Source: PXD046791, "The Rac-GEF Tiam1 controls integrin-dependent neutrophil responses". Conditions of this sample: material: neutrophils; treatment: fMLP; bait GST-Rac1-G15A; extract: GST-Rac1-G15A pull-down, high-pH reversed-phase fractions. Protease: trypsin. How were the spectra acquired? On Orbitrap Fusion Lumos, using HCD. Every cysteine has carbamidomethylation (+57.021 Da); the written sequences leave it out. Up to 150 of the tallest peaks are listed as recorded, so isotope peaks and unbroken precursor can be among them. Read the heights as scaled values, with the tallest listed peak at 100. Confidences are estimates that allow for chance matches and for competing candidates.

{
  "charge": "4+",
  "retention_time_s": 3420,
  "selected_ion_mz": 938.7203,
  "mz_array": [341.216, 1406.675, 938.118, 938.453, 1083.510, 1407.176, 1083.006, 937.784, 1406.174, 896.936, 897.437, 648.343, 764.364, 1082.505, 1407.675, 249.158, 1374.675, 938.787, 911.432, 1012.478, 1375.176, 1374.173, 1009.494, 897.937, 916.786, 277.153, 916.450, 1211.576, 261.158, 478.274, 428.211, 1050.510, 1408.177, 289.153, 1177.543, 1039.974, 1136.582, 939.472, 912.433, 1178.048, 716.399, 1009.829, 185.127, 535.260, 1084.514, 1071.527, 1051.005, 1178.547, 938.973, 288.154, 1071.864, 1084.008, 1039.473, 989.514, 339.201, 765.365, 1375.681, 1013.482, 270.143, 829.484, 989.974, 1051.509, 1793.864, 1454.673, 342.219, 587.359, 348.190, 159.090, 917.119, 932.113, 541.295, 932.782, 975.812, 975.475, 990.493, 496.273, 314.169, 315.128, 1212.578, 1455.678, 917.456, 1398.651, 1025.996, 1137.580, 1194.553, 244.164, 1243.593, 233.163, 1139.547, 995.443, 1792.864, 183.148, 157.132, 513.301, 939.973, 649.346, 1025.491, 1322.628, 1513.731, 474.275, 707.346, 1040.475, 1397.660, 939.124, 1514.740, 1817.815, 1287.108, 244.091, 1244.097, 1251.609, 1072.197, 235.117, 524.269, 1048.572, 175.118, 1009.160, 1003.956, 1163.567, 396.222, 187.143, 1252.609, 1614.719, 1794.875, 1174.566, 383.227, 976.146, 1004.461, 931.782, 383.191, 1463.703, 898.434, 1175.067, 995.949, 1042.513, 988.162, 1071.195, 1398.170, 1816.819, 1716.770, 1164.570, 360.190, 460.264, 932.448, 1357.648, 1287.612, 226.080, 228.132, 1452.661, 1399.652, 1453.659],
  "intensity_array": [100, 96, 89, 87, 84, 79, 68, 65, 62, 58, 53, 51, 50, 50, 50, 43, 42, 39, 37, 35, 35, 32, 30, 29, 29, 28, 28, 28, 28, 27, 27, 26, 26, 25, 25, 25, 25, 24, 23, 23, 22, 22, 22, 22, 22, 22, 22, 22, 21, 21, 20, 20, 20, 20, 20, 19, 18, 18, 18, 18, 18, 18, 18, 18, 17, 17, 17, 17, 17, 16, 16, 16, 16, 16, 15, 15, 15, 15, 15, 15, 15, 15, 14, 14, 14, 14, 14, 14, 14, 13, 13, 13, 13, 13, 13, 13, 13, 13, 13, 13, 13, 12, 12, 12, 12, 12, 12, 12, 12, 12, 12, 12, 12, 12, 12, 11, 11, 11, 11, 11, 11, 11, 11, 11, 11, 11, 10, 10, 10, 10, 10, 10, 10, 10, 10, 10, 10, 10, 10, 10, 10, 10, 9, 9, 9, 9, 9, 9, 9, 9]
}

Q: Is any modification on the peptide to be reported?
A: Yes. Modification list: oxidation on M24.

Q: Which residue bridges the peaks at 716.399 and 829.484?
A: They sit 113.085 apart, and that matches leucine or isoleucine (L/I) (residue mass 113.084).

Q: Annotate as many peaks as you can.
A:
175.118,y1
474.275,y4
587.359,y5
716.399,y6
829.484,y7
989.514,y8
1136.582,y9
1251.609,y10
1398.651,y11
1614.719,y13
1816.819,y15
1082.505,y18++
1174.566,y20++
1357.648,y24++
1406.174,y25++
975.475,y26+++
1009.160,y27+++
1071.195,y29+++
185.127,b2
314.169,b3
428.211,b4
541.295,b5
1050.510,y18-CH4SO++
1374.173,y25-CH4SO++
1397.660,y25-NH3++
524.269,b5-NH3
157.132,a2
513.301,a5
270.143,int. SVT-H2O
288.154,int. SVT
315.128,int. AEN
383.227,int. TLPA
535.260,int. PAASHA
975.812,y26+++ isotope
976.146,y26+++ 2nd isotope
1009.494,y27+++ isotope
1009.829,y27+++ 2nd isotope
1051.005,y18-CH4SO++ isotope
1051.509,y18-CH4SO++ 2nd isotope
1071.527,y29+++ isotope
1071.864,y29+++ 2nd isotope
1072.197,y29+++ 3rd isotope
1083.006,y18++ isotope
1083.510,y18++ 2nd isotope
1084.008,y18++ 3rd isotope
1137.580,y9 isotope
1175.067,y20++ isotope
1252.609,y10 isotope
1374.675,y25-CH4SO++ isotope
1375.176,y25-CH4SO++ 2nd isotope
1375.681,y25-CH4SO++ 3rd isotope
1398.170,y25-NH3++ isotope
1399.652,y11 isotope
1406.675,y25++ isotope
1407.176,y25++ 2nd isotope
1407.675,y25++ 3rd isotope
1817.815,y15 isotope

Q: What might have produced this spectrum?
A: LAENLSVTLPAASHAIPHLTTSEM[+15.9949]DFCIELGNKR (very high)

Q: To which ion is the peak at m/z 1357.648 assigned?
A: m/z 1357.648 represents y24++, namely the last 24 residues (AASHAIPHLTTSEMDFCIELGNKR), charge 2+.

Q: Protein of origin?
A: Beta-galactosidase (lacZ, P00722, Escherichia coli), residues 723 to 756.

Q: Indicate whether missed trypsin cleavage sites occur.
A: missed=1; after K33.

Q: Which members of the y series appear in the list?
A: y1, y4, y5, y6, y7, y8, y9, y10, y11, y13, y15, y18, y20, y24, y25, y26, y27 and y29.